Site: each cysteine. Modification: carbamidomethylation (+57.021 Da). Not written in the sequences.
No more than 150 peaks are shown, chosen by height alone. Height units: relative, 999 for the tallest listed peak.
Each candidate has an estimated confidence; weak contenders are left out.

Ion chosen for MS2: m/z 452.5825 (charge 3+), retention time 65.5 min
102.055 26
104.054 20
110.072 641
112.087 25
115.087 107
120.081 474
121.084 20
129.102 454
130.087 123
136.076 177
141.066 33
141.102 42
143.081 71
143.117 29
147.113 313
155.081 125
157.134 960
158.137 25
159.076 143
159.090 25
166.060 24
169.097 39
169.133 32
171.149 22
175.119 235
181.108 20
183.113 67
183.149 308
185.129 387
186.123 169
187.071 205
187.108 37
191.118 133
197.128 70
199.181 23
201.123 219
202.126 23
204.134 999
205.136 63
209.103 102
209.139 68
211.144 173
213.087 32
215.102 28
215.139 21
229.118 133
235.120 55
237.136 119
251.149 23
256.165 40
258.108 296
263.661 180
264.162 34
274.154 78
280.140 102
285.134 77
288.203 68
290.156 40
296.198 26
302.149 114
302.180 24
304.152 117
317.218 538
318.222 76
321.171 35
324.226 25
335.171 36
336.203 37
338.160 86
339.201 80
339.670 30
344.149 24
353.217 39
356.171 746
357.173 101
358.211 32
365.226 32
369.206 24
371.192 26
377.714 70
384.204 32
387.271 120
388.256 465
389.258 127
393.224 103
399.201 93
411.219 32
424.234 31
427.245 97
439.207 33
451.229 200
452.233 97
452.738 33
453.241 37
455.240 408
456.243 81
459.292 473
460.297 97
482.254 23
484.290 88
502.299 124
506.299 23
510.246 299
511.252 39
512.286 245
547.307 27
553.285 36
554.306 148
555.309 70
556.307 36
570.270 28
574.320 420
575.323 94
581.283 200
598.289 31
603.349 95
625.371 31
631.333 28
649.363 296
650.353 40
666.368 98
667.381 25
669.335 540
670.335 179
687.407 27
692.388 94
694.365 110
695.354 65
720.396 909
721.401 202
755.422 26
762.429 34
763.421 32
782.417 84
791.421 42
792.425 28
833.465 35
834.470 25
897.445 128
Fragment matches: 110.072 = imm(H), 115.087 = int AA-CO, 120.081 = imm(F), 121.084 = imm(F)+i, 129.102 = y1-H2O, 130.087 = y1-NH3, 143.081 = int AA, 147.113 = y1, 159.076 = int DA-CO, 186.123 = y2-H2O, 187.071 = int DA, 187.108 = y2-NH3, 191.118 = a2, 201.123 = int DL-CO, 202.126 = int DL-CO+i, 204.134 = y2, 205.136 = y2+i, 209.139 = int HV-CO, 215.102 = int VD, 229.118 = int DL, 237.136 = int HV, 258.108 = int DAA, 285.134 = int FH, 317.218 = y3, 318.222 = y3+i, 335.171 = b6(2+), 336.203 = int HVV, 338.160 = b3-H2O, 356.171 = b3, 357.173 = b3+i, 371.192 = int LDAA, 384.204 = int FHV, 388.256 = y4, 389.258 = y4+i, 427.245 = a4, 451.229 = int HVVD, 452.233 = int HVVD+i, 455.240 = b4, 456.243 = b4+i, 459.292 = y5, 460.297 = y5+i, 554.306 = b5, 555.309 = b5+i, 574.320 = y6, 575.323 = y6+i, 669.335 = b6, 670.335 = b6+i, 687.407 = y7, 782.417 = b7, 897.445 = b8
Proposed sequence: AFHVVDLDAALGK
Estimated confidence: confident
Modifications: none | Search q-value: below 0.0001 | Species: Myxococcus xanthus | Measured neutral mass: 1354.726 Da | Stretches of unproven order: A1-H3
Looks chimeric with: AIAFDVLR, 2+, precursor 452.77. Ions: 175.119 = y1, 185.129 = b2, 256.165 = b3, 288.203 = y2, 387.271 = y3, 502.299 = y4, 649.363 = y5

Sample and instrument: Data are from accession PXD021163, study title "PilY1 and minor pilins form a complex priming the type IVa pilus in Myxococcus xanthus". Sample species: Myxococcus xanthus DK 1622. Conditions of this sample: strain: DK1622 derivative. Proteolysis was carried out with trypsin. Measurements were performed with Q Exactive as the instrument.